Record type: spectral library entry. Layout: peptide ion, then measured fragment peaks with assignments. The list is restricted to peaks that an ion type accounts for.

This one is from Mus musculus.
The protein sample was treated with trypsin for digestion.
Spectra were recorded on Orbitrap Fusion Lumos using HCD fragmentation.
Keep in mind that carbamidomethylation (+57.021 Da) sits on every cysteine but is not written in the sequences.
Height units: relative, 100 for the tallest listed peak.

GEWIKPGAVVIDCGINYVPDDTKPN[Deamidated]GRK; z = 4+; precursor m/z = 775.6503
'129.103','24' y1-18
'159.092','16' y4^3+
'333.088','10' DCG internal
'360.235','16' y3
'373.151','25' b3
'377.183','12' NYV internal
'458.243','10' y4-17
'486.237','17' b4
'519.294','13' b10^2+
'557.258','12' PDDTK internal
'564.787','71' y10^2+
'572.317','32' y5
'614.322','42' b5
'695.858','27' y12^2+
'744.362','15' y13-17^2+
'752.875','79' y13^2+
'801.463','21' y7
'809.419','17' y14^2+
'829.418','14' y23^3+
'837.927','50' y15^2+
'909.443','10' y16-17^2+
'917.946','55' y16^2+
'938.510','92' b9
'966.466','14' y17-18^2+
'966.951','16' y17-17^2+
'975.458','100' y17^2+
'1023.002','10' y18-18^2+
'1031.994','42' y18^2+
'1032.501','59' y18^2+ M+1
'1037.583','78' b10
'1081.539','13' y19^2+
'1128.569','77' y10
'1150.660','12' b11
'1227.626','10' y11
'1265.694','15' b12
How sure: firm